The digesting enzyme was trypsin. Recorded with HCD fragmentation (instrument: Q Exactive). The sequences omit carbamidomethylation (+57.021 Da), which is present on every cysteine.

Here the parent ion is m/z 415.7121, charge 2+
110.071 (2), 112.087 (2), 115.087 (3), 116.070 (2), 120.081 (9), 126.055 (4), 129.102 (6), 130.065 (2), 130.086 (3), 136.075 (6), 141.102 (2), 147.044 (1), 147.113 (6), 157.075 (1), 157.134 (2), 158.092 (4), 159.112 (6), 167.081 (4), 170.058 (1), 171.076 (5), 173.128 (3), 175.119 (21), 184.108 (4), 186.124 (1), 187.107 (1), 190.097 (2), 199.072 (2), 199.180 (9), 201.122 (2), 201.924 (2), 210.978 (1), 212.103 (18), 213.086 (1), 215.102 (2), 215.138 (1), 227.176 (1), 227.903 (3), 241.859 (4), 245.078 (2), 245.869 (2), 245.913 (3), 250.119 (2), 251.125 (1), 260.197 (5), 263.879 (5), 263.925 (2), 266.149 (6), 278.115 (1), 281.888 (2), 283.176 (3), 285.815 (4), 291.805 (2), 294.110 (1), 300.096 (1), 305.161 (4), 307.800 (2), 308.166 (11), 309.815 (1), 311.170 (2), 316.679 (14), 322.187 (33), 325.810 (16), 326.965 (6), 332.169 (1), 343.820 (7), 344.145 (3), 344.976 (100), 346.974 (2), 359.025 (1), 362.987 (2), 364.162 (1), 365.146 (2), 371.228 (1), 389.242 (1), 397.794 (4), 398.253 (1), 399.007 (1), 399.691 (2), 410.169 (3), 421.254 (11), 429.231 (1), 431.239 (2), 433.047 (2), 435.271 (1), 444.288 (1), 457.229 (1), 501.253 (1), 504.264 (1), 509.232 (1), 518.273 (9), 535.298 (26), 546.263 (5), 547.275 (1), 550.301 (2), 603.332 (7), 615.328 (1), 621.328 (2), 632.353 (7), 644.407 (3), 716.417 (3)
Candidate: [Gln->pyro-Glu]-QSPNVFR
Match confidence: near certain, 99%
Mods: cyclisation to pyroglutamate on the N-terminus
Calculated monoisotopic mass: 829.4083 Da
Mass error: +1.7 ppm
Intensity explained: 33%
Measured neutral mass: 829.410 Da
What each peak is:
mz,ion
175.119,y1 +R
322.187,y2 +F
421.254,y3 +V
535.298,y4 +N
632.353,y5 +P
316.679,y5^2
199.072,b2 +[Gln->pyro-Glu]-QS
410.169,b4 +PN
509.232,b5 +V
158.092,y1-NH3
305.161,y2-NH3
518.273,y4-NH3
615.328,y5-NH3
308.166,y5-NH3^2
278.115,b3-H2O
171.076,a2
311.170,internal-PNV
112.087,imm. R-NH3
120.081,imm. F